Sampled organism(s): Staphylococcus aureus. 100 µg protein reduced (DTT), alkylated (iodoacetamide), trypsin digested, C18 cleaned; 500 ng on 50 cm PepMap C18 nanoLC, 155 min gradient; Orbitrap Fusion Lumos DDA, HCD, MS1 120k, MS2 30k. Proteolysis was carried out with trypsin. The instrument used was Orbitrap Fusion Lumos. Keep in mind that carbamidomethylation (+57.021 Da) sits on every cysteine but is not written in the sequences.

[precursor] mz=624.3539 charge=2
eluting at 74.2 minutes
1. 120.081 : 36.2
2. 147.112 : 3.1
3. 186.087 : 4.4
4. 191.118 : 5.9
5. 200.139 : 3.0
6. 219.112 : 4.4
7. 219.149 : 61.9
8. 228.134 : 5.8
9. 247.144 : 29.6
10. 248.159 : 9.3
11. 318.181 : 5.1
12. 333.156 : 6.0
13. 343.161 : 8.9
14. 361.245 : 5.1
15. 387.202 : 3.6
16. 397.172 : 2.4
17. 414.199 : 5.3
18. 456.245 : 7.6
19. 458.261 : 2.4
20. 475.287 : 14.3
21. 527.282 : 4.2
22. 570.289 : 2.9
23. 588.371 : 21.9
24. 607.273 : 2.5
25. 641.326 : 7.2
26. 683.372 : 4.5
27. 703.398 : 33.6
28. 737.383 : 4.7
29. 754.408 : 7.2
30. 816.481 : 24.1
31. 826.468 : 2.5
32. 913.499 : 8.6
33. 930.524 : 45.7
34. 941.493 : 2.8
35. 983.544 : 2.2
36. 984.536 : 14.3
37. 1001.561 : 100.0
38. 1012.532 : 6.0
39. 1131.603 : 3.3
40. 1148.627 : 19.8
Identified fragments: 147.112: y1, 248.159: y2, 361.245: y3, 475.287: y4, 588.371: y5, 703.398: y6, 816.481: y7, 930.524: y8, 1001.561: y9, 1148.627: y10, 247.144: b2, 318.181: b3, 458.261: y4-17, 913.499: y8-17, 983.544: y9-18, 984.536: y9-17, 1131.603: y10-17, 219.149: a2, 186.087: int(AN), 191.118: int(FA-28), 200.139: int(NL-28), 219.112: int(FA), 228.134: int(NL), 333.156: int(FAN), 343.161: int(NLD), 414.199: int(ANLD), 456.245: int(NLDL), 120.081: imm. F
Hits:
  VFANLDLNITK (confidence 0.99)
PTMs: none
Formula: C57H94N14O17
Mass error: +0.9 ppm
Backbone bonds with an ion: 10 of 10
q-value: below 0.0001
From protein: ATP-dependent Clp protease ATP-binding subunit ClpC (clpC, Q99W78)
Protein positions: 123-133
Species: Staphylococcus aureus
Observed mass: 1246.693 Da